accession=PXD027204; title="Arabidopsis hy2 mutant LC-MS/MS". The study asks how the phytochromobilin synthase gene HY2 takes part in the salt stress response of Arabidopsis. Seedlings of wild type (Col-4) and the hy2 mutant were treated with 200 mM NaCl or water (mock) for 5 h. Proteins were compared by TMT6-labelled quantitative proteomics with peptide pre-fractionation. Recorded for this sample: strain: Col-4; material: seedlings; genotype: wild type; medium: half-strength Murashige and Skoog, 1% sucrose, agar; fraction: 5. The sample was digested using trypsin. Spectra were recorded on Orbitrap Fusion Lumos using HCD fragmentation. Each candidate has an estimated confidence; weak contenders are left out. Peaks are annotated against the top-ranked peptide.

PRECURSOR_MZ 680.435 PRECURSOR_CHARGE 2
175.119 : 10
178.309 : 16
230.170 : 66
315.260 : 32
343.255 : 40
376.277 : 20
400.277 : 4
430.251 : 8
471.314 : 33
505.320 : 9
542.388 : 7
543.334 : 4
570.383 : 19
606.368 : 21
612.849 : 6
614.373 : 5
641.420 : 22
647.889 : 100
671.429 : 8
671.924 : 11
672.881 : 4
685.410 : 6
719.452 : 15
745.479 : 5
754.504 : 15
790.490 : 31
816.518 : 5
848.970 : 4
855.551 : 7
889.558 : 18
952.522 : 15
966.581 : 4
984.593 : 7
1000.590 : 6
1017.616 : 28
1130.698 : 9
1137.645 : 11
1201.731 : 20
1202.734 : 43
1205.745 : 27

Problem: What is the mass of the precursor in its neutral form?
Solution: Neutral mass: 1358.855 Da; formula: (m/z − 1.00728) × 2.

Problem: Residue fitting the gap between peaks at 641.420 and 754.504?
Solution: A residue mass of 113.084, that of leucine or isoleucine (L/I), matches the observed gap of 113.084.

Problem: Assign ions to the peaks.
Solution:
y1 +K(tmt) 376.277
y2 +E 505.320
y3 +T 606.368
y4 +L 719.452
y5 +A 790.490
y6 +V 889.558
y7 +Q 1017.616
b1 +(tmt)-I 343.255
b2 +Q 471.314
b3 +V 570.383
b4 +A 641.420
b5 +L 754.504
b6 +T 855.551
b7 +E 984.593
y7-NH3 1000.590
b7-H2O 966.581
a1 315.260
a3 542.388
p-H2O++ 671.429
p-NH3++ 671.924
whole tag 230.170

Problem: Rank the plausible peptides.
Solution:
* (tmt)-IQVALTEK(tmt), 99%
Probably mixed in: (tmt)-AEIAAALNK(tmt) (2+, m/z 679.92): b2 430.251, b3 543.334, b4 614.373, b5 685.410, y5 745.479, y6 816.518